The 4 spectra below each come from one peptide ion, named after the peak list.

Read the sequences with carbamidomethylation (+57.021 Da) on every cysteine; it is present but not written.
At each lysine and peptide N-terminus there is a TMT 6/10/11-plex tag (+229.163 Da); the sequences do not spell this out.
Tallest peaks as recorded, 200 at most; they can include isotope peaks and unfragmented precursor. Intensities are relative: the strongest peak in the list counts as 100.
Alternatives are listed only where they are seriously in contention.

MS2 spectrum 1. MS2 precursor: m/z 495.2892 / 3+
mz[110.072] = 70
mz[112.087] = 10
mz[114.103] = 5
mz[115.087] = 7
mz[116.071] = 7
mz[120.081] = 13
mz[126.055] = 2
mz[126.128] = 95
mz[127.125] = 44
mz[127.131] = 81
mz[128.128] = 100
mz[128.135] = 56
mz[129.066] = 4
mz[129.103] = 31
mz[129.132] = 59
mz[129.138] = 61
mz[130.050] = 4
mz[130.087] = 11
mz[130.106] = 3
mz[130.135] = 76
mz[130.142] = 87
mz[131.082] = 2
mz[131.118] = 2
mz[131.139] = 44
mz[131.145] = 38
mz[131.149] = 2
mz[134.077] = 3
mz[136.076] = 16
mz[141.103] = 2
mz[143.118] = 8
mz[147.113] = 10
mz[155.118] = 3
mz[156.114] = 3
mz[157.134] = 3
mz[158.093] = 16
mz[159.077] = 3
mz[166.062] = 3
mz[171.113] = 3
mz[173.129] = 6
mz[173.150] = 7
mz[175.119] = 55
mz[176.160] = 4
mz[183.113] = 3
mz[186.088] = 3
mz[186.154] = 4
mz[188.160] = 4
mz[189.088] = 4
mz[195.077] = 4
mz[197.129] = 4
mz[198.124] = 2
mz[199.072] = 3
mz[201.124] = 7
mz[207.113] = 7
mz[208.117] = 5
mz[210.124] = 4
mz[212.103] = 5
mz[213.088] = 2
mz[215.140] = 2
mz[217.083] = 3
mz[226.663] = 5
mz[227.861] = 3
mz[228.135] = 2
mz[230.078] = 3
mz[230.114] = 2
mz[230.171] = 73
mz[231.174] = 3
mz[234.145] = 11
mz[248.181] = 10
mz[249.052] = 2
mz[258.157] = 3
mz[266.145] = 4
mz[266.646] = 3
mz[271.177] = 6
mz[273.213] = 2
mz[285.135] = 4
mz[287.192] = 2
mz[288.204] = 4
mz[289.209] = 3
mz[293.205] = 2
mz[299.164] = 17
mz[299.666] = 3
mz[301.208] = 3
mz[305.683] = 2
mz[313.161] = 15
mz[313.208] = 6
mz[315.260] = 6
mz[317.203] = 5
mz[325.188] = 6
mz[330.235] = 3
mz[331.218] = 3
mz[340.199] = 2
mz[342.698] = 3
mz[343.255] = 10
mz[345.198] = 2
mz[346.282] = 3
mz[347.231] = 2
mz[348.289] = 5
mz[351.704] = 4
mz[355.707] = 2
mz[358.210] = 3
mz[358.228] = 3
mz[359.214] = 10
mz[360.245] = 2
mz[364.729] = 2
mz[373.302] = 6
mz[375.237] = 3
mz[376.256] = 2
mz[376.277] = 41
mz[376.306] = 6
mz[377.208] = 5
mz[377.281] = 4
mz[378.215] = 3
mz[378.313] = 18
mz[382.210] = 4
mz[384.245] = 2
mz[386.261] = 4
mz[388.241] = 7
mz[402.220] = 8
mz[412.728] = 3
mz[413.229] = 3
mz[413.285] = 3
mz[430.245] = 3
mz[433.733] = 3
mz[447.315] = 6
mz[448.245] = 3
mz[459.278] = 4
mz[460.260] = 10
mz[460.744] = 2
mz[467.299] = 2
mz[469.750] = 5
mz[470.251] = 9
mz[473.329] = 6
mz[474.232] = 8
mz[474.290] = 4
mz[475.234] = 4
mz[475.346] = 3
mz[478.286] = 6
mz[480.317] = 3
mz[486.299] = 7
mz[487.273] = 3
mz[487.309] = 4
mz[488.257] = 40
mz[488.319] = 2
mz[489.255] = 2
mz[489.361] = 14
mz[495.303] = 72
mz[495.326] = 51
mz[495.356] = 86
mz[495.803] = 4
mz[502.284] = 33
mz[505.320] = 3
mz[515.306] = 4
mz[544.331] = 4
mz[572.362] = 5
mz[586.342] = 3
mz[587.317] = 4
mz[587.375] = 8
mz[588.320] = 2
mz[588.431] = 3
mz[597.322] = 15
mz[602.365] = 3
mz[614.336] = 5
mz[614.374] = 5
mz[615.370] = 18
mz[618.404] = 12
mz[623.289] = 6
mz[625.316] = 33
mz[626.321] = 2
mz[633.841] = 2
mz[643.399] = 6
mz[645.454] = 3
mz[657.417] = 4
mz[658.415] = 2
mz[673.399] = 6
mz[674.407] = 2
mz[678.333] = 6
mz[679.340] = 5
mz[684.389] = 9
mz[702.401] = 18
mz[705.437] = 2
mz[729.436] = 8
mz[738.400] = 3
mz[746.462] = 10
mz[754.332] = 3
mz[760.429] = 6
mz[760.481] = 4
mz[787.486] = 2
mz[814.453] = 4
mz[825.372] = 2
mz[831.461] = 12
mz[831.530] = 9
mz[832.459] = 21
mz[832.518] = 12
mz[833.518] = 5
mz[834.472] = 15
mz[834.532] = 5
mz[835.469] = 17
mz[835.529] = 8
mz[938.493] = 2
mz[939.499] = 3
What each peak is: 376.277 y1 +K, 489.361 y2 +I, 618.404 y3 +E, 746.462 y4 +Q, 359.214 b1 +E, 488.257 b2 +E, 625.316 b3 +H, 313.161 b3²⁺, 738.400 b4 +I, 433.733 b5²⁺ +Q, 729.436 y4-NH3, 364.729 y4-H2O²⁺, 470.251 b2-H2O, 331.218 a1, 460.260 a2, 597.322 a3, 110.072 imm(H), 230.171 intact tag, 126.128 reporter, 127.125 reporter, 127.131 reporter, 128.128 reporter, 128.135 reporter, 129.132 reporter, 129.138 reporter, 130.135 reporter, 130.142 reporter, 131.139 reporter, 131.145 reporter, 131.149 reporter, 231.174 intact tag M+1, 377.281 y1 M+1, 626.321 b3 M+1
Peptide: EEHIQEIK
Confidence: 0.99
Other possibilities: none found
Molecular formula: C60[13C]8H112N14[15N]2O20; Species: Drosophila melanogaster

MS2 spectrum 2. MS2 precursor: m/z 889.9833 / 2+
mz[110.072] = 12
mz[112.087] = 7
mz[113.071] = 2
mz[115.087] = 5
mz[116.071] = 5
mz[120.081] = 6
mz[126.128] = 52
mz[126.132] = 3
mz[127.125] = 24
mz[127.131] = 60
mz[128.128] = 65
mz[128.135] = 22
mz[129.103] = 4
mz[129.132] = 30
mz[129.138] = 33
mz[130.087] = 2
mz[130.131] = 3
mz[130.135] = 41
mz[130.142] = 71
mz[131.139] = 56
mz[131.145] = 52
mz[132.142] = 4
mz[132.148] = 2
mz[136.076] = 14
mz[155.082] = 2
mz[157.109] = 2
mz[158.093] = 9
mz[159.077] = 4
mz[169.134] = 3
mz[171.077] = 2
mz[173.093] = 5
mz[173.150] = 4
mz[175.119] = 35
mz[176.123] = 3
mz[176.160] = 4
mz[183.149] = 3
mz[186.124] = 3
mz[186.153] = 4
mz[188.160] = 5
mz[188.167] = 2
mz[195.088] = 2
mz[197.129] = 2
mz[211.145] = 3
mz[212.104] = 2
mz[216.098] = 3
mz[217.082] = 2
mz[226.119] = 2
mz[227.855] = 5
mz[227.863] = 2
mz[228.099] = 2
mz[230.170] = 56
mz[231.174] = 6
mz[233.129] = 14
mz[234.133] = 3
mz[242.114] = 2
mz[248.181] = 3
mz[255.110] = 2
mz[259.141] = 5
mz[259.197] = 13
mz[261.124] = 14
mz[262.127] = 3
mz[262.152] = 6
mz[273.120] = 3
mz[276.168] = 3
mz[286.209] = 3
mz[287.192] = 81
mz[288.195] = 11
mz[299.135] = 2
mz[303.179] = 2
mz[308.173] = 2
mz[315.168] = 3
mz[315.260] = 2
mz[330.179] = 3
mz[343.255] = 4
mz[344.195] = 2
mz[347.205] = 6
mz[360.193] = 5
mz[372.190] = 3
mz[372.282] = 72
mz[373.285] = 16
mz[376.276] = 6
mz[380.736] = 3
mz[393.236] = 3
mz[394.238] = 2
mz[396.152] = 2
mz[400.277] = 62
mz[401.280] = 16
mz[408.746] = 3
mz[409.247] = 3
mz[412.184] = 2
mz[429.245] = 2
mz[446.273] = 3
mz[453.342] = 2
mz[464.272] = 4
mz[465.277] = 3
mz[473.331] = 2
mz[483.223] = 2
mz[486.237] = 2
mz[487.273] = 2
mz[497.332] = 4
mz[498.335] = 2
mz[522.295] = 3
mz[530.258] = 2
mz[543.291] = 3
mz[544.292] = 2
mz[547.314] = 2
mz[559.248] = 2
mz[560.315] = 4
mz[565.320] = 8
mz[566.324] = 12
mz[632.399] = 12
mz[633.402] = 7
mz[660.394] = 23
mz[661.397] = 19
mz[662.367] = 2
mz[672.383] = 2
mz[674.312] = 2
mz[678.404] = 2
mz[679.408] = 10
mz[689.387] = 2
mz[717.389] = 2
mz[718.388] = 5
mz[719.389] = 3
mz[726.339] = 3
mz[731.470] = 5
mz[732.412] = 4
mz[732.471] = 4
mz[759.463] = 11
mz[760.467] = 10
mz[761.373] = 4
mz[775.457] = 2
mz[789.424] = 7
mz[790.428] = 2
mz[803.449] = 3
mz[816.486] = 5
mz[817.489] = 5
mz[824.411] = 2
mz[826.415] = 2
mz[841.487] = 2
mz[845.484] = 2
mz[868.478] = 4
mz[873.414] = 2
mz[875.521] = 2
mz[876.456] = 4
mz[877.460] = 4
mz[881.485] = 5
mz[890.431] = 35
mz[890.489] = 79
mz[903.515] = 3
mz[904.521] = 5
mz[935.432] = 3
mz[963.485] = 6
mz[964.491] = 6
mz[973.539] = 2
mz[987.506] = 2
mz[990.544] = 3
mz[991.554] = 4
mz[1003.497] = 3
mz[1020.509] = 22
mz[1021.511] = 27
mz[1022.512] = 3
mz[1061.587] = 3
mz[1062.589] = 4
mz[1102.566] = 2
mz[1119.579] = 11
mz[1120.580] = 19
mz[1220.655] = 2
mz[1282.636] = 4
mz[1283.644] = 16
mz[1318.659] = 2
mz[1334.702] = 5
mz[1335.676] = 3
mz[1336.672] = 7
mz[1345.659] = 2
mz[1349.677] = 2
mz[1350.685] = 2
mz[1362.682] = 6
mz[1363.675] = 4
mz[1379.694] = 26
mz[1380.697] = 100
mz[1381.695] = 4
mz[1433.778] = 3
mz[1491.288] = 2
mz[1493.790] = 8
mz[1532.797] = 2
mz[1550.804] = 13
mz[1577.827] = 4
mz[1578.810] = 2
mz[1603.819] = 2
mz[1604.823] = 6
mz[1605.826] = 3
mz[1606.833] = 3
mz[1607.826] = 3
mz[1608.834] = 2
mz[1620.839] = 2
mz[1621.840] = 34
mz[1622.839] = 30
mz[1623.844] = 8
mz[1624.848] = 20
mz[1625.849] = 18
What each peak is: 175.119 y1 +R, 276.168 y2 +T, 347.205 y3 +A, 446.273 y4 +V, 560.315 y5 +N, 718.388 y7 +GT, 789.424 y8 +A, 876.456 y9 +S, 963.485 y10 +S, 1020.509 y11 +G, 1119.579 y12 +V, 1282.636 y13 +Y, 1379.694 y14 +P, 287.192 b1 +G, 400.277 b2 +L, 497.332 b3 +P, 660.394 b4 +Y, 759.463 b5 +V, 816.486 b6 +G, 903.515 b7 +S, 990.544 b8 +S, 1061.587 b9 +A, 157.109 y1-H2O, 158.093 y1-NH3, 259.141 y2-NH3, 330.179 y3-NH3, 429.245 y4-NH3, 543.291 y5-NH3, 1362.682 y14-NH3, 259.197 a1, 372.282 a2, 632.399 a4, 731.470 a5, 875.521 a7, 155.082 internal AT-H2O, 159.077 internal SA, 173.093 internal AT, 183.149 internal LP-CO, 211.145 internal LP, 216.098 internal TN, 233.129 internal PY-CO, 255.110 internal GTN-H2O, 261.124 internal PY, 273.120 internal GTN, 315.168 internal TNV, 360.193 internal PYV, 372.190 internal GTNV, 112.087 imm(R-NH3), 136.076 imm(Y), 230.170 intact tag, 126.128 reporter, 126.132 reporter, 127.125 reporter, 127.131 reporter, 128.128 reporter, 128.135 reporter, 129.132 reporter, 129.138 reporter, 130.131 reporter, 130.135 reporter, 130.142 reporter, 131.139 reporter, 131.145 reporter, 132.142 reporter M+1, 132.148 reporter M+1, 176.123 y1 M+1, 231.174 intact tag M+1, 234.133 internal PY-CO M+1, 262.127 internal PY M+1, 288.195 b1 M+1, 373.285 a2 M+1, 401.280 b2 M+1, 498.335 b3 M+1, 633.402 a4 M+1, 661.397 b4 M+1, 719.389 y7 M+1, 732.471 a5 M+1, 760.467 b5 M+1, 790.428 y8 M+1, 817.489 b6 M+1, 877.460 y9 M+1, 964.491 y10 M+1, 1021.511 y11 M+1, 1022.512 y11 M+2, 1363.675 y14-NH3 M+1
Peptide: GLPYVGSSAGTNVATR
Confidence: 0.99
Other possibilities: none found
Molecular formula: C74[13C]4H128N21[15N]O25; Species: Drosophila melanogaster

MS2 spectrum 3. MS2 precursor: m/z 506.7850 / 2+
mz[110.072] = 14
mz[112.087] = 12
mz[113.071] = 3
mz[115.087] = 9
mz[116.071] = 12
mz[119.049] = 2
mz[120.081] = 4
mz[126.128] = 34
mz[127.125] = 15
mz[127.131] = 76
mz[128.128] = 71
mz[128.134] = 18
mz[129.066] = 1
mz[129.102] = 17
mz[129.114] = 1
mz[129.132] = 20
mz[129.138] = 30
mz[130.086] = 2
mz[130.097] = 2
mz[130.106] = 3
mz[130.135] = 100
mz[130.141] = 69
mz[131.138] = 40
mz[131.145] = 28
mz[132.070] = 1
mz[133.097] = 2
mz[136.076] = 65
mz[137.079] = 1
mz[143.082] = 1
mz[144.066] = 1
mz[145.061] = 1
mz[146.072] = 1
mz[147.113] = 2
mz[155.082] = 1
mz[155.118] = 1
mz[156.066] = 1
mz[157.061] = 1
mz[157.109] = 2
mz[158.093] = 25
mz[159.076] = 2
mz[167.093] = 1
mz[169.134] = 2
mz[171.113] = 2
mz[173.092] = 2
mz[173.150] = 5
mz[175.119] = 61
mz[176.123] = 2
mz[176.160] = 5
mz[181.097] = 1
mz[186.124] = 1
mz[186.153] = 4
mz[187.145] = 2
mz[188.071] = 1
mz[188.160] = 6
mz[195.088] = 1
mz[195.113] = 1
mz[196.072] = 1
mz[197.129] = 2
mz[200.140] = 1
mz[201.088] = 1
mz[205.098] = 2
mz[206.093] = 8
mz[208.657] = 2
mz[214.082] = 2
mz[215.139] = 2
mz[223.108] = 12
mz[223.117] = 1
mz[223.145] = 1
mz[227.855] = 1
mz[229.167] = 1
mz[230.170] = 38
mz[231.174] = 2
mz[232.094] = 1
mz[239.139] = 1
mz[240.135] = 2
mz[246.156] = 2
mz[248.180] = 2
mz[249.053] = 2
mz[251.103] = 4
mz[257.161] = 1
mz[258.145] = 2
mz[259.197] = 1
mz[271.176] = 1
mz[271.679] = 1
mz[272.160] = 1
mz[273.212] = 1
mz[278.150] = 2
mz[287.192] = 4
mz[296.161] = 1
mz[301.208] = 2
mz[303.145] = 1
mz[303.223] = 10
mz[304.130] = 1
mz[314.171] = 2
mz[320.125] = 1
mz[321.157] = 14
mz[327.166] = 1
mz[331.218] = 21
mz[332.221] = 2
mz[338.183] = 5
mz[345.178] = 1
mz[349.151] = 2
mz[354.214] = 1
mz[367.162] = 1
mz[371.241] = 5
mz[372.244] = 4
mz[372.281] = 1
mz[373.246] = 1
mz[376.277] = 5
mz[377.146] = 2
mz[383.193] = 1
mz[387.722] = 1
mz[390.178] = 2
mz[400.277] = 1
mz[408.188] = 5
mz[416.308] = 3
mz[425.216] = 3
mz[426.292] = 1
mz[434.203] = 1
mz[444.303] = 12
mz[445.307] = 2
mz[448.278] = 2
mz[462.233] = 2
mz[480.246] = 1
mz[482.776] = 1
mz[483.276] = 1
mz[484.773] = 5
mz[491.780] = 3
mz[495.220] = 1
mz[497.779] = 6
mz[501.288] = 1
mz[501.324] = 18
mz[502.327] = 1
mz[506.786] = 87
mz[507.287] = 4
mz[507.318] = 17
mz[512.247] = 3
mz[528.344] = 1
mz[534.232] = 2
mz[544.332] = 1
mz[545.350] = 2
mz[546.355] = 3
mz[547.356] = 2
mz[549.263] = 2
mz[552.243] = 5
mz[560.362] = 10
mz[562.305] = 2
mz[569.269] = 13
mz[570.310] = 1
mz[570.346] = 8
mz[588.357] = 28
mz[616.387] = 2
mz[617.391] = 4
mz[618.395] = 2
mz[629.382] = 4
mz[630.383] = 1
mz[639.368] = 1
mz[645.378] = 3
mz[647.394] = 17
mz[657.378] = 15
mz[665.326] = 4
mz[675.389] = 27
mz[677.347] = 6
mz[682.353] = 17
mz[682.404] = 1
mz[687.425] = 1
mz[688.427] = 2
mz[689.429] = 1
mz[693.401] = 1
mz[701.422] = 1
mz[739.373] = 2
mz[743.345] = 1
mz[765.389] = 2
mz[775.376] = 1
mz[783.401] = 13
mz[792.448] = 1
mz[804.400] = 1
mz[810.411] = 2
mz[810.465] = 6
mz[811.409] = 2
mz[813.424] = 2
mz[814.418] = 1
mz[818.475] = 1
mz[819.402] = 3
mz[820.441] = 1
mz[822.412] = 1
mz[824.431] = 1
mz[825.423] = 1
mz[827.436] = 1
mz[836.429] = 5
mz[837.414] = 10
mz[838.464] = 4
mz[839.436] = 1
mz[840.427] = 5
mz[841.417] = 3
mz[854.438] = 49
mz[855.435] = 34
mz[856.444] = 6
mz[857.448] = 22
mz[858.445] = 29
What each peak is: 175.119 y1 +R, 338.183 y2 +Y, 425.216 y3 +S, 512.247 y4 +S, 569.269 y5 +G, 682.353 y6 +L, 331.218 b1 +T, 444.303 b2 +L, 501.324 b3 +G, 588.357 b4 +S, 675.389 b5 +S, 157.109 y1-H2O, 158.093 y1-NH3, 321.157 y2-NH3, 408.188 y3-NH3, 495.220 y4-NH3, 552.243 y5-NH3, 665.326 y6-NH3, 426.292 b2-H2O, 570.346 b4-H2O, 657.378 b5-H2O, 820.441 b6-H2O, 303.223 a1, 416.308 a2, 560.362 a4, 647.394 a5, 497.779 parent-H2O²⁺, 506.786 parent²⁺, 145.061 internal GS, 171.113 internal LG, 214.082 internal GSS-H2O, 223.108 internal SY-CO, 232.094 internal GSS, 240.135 internal LGS-H2O, 251.103 internal SY, 258.145 internal LGS, 345.178 internal LGSS, 112.087 imm(R-NH3), 129.114 imm(R), 136.076 imm(Y), 230.170 intact tag, 126.128 reporter, 127.125 reporter, 127.131 reporter, 128.128 reporter, 128.134 reporter, 129.132 reporter, 129.138 reporter, 130.135 reporter, 130.141 reporter, 131.138 reporter, 131.145 reporter, 137.079 imm(Y) M+1, 176.123 y1 M+1, 231.174 intact tag M+1, 332.221 b1 M+1, 445.307 b2 M+1, 502.327 b3 M+1, 507.287 parent²⁺ M+1
Peptide: TLGSSYR
Confidence: 0.99
Other possibilities: none found
Molecular formula: C41[13C]4H74N11[15N]O14; Species: Drosophila melanogaster

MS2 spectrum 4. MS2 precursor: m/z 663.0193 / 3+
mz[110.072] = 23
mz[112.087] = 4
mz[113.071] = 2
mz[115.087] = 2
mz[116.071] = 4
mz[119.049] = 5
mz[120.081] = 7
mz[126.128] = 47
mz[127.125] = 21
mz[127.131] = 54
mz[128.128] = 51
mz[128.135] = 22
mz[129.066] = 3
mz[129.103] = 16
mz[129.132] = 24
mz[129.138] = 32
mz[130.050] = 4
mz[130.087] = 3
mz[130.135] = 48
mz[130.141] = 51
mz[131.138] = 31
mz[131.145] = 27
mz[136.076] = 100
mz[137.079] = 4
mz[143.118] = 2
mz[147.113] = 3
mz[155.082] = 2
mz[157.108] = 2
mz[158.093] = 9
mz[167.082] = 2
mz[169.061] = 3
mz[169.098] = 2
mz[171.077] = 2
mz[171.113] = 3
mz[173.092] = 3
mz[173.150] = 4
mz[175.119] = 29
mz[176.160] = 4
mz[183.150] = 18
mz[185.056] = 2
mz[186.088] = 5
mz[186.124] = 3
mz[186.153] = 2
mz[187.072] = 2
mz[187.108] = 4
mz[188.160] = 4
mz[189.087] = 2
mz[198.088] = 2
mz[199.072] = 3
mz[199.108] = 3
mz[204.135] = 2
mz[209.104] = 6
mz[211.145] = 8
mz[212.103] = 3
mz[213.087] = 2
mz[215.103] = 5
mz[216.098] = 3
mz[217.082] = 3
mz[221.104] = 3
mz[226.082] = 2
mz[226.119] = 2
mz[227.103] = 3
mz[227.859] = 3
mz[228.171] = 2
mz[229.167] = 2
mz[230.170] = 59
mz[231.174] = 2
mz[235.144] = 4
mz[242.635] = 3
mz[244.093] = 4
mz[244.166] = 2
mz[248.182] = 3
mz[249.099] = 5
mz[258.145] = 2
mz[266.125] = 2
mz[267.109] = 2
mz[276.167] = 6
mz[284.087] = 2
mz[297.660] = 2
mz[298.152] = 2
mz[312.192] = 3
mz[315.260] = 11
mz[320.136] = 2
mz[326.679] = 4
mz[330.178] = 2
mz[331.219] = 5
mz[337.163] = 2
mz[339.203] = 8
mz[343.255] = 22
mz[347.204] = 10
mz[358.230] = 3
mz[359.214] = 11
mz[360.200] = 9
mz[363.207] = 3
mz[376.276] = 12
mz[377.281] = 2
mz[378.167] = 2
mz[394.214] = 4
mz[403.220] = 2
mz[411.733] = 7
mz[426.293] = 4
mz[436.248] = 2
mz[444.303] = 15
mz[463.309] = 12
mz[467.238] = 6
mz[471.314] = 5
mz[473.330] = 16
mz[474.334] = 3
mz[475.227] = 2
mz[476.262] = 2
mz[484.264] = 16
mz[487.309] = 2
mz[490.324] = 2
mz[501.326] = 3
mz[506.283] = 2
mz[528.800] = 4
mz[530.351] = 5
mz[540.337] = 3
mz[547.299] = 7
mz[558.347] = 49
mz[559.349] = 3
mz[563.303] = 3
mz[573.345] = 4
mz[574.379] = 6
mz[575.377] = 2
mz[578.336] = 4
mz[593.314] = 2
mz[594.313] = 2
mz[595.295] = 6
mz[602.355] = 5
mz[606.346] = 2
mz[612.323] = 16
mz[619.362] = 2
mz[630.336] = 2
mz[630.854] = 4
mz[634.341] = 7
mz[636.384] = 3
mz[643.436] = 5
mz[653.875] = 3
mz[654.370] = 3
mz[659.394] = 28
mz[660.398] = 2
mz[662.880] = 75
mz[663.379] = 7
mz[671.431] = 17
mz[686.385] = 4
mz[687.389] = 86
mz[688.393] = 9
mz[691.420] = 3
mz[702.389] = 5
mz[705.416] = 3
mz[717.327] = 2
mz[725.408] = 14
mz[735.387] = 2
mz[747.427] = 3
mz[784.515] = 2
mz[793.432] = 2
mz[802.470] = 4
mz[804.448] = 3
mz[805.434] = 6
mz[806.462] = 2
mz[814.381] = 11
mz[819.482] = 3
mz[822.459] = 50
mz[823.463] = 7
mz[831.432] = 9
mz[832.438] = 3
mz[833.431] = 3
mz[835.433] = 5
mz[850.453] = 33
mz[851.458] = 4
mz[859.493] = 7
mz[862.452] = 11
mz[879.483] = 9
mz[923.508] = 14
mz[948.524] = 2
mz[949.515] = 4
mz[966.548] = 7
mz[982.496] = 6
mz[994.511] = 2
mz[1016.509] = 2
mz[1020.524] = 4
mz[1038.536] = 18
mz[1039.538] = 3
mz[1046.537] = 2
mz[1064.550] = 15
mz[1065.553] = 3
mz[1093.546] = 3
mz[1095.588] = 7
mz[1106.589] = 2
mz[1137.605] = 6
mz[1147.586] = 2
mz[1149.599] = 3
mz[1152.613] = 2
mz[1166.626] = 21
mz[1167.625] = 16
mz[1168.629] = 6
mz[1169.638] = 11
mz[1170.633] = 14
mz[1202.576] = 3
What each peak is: 175.119 y1 +R, 276.167 y2 +T, 347.204 y3 +A, 484.264 y4 +H, 242.635 y4²⁺, 612.323 y5 +Q, 725.408 y6 +L, 363.207 y6²⁺, 822.459 y7 +P, 411.733 y7²⁺, 923.508 y8 +T, 1038.536 y9 +D, 1137.605 y10 +V, 343.255 b1 +L, 444.303 b2 +T, 558.347 b3 +N, 687.389 b4 +E, 850.453 b5 +Y, 949.515 b6 +V, 1064.550 b7 +D, 157.108 y1-H2O, 158.093 y1-NH3, 330.178 y3-NH3, 467.238 y4-NH3, 595.295 y5-NH3, 297.660 y5-H2O²⁺, 298.152 y5-NH3²⁺, 804.448 y7-H2O, 805.434 y7-NH3, 403.220 y7-NH3²⁺, 1020.524 y9-H2O, 426.293 b2-H2O, 540.337 b3-H2O, 833.431 b5-NH3, 1046.537 b7-H2O, 1147.586 b8-H2O, 315.260 a1, 530.351 a3, 659.394 a4, 155.082 internal AT-H2O, 171.113 internal TP-CO, 173.092 internal AT, 183.150 internal PL-CO, 187.108 internal VD-CO, 189.087 internal DT-CO, 198.088 internal TN-H2O, 199.072 internal DT-H2O, 199.108 internal TP, 209.104 internal HA, 211.145 internal PL, 215.103 internal VD, 216.098 internal TN, 217.082 internal DT, 226.082 internal NE-H2O, 244.093 internal NE, 266.125 internal QH, 312.192 internal TPL, 337.163 internal QHA, 339.203 internal PLQ, 378.167 internal YVD, 476.262 internal PLQH, 547.299 internal PLQHA, 110.072 imm(H), 112.087 imm(R-NH3), 136.076 imm(Y), 230.170 intact tag, 126.128 reporter, 127.125 reporter, 127.131 reporter, 128.128 reporter, 128.135 reporter, 129.132 reporter, 129.138 reporter, 130.135 reporter, 130.141 reporter, 131.138 reporter, 131.145 reporter, 137.079 imm(Y) M+1, 231.174 intact tag M+1, 559.349 b3 M+1, 660.398 a4 M+1, 688.393 b4 M+1, 823.463 y7 M+1, 851.458 b5 M+1, 1039.538 y9 M+1, 1065.553 b7 M+1
Peptide: LTNEYVDTPLQHATR
Confidence: 0.99
Other possibilities: none found
Molecular formula: C84[13C]4H140N23[15N]O28; Species: Drosophila melanogaster

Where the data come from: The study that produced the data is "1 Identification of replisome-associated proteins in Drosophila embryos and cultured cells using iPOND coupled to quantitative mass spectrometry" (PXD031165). Sample: Drosophila melanogaster. iPOND (isolation of proteins on nascent DNA) coupled to TMT quantitative proteomics was used to identify replication fork-associated proteins in post-MZT Drosophila embryos and cultured S2 cells. EdU pulse-labelled samples were compared with thymidine chase controls across biological replicates multiplexed in one TMT experiment per system. Conditions of this sample: extract: iPOND streptavidin pull-down of EdU-labelled nascent chromatin; multiplexed conditions: EdU pulse and thymidine chase replicates. Proteolytic enzyme: trypsin. Fragmentation type: HCD.